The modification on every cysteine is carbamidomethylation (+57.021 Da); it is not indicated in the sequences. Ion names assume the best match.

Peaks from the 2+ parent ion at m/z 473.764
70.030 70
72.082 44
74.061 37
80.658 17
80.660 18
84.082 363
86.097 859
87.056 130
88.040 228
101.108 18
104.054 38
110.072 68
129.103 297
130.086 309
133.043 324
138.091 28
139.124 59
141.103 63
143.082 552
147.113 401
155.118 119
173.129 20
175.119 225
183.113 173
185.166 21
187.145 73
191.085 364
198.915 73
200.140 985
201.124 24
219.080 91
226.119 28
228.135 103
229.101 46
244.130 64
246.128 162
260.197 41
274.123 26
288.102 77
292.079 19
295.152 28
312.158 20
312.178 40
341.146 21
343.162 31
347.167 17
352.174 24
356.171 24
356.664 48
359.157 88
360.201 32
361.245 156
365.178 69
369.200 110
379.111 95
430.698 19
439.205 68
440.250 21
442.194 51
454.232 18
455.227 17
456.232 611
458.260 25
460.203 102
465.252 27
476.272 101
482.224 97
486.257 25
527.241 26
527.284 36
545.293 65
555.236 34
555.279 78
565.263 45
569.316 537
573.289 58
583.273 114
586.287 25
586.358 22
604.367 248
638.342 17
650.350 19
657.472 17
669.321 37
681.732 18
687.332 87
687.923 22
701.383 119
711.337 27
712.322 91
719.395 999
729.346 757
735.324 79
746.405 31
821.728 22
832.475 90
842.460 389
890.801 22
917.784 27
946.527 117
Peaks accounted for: [(147.113, "y1+"), (260.197, "y2+"), (361.245, "y3+"), (476.272, "y4+"), (604.367, "y5+"), (719.395, "y6+"), (360.201, "y6++"), (832.475, "y7+"), (228.135, "b2+"), (343.162, "b3+"), (586.287, "b5+"), (687.332, "b6+"), (129.103, "y1-H2O+"), (130.086, "y1-NH3+"), (458.260, "y4-H2O+"), (586.358, "y5-H2O+"), (701.383, "y6-H2O+"), (454.232, "b4-NH3+"), (669.321, "b6-H2O+"), (87.056, "a1+"), (200.140, "a2+"), (465.252, "precursor-NH3++"), (946.527, "precursor+"), (359.157, "internal DKD"), (460.203, "internal DKDT"), (74.061, "immonium T"), (84.082, "immonium K-NH3"), (86.097, "immonium L/I"), (88.040, "immonium D"), (101.108, "immonium K")]
Possible identities:
- NIDKDTIK, 99%
Mods: none
Formula: C40H71N11O15
Calculated monoisotopic mass: 945.5131 Da
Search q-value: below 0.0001
Probably co-isolated: SMCLSGHR, charge 2, m/z 474.21; its peaks: y1+ 175.119, b2+ 219.080, y2+ 312.178, y3+ 369.200, b3+ 379.111, y4+ 456.232, y5+ 569.316, y6+ 729.346

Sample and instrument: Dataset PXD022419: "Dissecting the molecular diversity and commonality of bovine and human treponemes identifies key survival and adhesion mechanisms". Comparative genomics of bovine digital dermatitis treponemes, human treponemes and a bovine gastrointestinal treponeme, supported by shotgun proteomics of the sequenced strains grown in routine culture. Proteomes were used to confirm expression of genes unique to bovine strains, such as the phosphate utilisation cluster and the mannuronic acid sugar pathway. Conditions of this sample: organism: Treponema phagedenis; material: cell pellet. Digest: trypsin. Mass spectrometer: Q Exactive.